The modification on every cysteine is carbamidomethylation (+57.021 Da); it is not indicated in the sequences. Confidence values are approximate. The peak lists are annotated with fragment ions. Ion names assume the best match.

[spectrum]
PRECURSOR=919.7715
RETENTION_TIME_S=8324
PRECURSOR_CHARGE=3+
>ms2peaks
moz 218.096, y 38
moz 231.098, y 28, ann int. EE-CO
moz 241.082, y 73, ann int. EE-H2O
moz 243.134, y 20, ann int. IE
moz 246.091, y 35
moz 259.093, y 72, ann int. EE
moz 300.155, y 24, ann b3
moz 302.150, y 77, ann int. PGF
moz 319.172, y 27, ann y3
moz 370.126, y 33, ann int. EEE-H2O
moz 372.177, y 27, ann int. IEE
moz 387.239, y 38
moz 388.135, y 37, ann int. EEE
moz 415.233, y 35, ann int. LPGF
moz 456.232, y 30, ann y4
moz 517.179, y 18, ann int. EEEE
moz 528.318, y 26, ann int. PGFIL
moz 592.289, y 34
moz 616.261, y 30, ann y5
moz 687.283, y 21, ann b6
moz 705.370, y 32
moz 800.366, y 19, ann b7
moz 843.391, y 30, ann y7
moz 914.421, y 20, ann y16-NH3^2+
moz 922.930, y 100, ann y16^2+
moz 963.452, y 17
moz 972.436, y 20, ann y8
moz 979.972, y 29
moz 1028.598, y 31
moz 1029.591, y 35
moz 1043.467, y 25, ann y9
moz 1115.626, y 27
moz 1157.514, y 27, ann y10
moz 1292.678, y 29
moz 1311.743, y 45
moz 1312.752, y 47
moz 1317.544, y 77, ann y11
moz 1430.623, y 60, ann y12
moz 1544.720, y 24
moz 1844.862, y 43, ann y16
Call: GIEEEEILPGFILCNAENLCHSGR 99%
Modified residues: only the fixed ones
Chemical formula: C117H185N33O40S2
Error: +1.0 ppm
Intensity explained: 68%
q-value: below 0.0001
Species: Dicentrarchus labrax
Precursor neutral mass: 2756.293 Da
Stretches of unproven order: G1-E3, P9-I12, N18-L19, S22-R24

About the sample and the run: The biological material was derived from Dicentrarchus labrax. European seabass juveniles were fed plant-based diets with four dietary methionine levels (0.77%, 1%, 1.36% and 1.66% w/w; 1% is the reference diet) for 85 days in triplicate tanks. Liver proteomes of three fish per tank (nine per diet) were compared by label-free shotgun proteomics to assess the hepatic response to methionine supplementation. Recorded for this sample: material: liver; time: 85 days of feeding. enzyme=trypsin. What were the spectra measured on? Q Exactive.